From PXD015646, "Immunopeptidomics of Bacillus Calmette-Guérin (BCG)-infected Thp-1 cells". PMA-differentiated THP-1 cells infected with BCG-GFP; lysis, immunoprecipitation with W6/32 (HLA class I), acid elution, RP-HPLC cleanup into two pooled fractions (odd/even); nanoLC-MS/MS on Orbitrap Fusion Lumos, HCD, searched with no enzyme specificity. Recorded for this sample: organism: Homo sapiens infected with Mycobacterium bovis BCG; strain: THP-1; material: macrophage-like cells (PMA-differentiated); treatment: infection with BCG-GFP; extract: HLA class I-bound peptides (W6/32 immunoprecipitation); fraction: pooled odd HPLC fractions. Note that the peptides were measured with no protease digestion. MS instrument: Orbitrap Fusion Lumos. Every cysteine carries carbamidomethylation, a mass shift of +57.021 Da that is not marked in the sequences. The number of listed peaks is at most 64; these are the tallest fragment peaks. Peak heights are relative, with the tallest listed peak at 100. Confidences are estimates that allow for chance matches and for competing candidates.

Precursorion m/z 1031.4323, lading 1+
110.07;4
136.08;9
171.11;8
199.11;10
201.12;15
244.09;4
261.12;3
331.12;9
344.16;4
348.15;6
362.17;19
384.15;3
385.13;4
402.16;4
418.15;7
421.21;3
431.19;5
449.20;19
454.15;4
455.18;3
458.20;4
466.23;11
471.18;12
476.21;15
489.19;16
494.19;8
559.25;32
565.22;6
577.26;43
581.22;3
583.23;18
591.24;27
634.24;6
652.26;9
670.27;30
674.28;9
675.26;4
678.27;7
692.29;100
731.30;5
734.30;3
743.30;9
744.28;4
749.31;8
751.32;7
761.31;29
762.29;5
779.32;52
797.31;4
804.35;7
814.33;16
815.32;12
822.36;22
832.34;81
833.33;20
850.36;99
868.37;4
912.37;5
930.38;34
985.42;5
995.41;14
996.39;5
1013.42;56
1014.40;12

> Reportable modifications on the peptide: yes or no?
Modifications to report: none.

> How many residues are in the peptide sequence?
9 residues long.

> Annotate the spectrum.
b(6)+ = 692.29; b(8)+ = 850.36; b(8)-H2O+ = 832.34; parent-H2O+ = 1013.42; b(7)+ = 779.32; b(5)+ = 577.26; y(8)+ = 930.38; b(5)-H2O+ = 559.25; y(6)+ = 670.27; b(7)-H2O+ = 761.31; internal PYSQD = 591.24; a(8)+ = 822.36; y(7)+ = 833.33; b(4)+ = 449.20; b(3)+ = 362.17; y(5)+ = 583.23; internal PYSQ = 476.21; parent-NH3+ = 1014.40; y(7)-H2O+ = 815.32; b(2)+ = 199.11; internal SQD = 331.12; imm Y = 136.08; y(6)-H2O+ = 652.26; b(6)-H2O+ = 674.28; internal YSQD = 494.19; a(2)+ = 171.11; internal SQDS = 418.15; internal PYSQDS = 678.27; a(7)+ = 751.32; internal PYS = 348.15; y(5)-H2O+ = 565.22; b(4)-H2O+ = 431.19; b(7)-NH3+ = 762.29; y(8)-H2O+ = 912.37; internal QDSA = 402.16; b(6)-NH3+ = 675.26; internal QD = 244.09; a(4)+ = 421.21; y(4)+ = 455.18; internal PY = 261.12

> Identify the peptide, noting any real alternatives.
TPYSQDSAY
Probability correct: 99%

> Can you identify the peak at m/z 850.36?
It is b(8)+ at m/z 850.36: the first 8 residues (TPYSQDSA), charge 1+.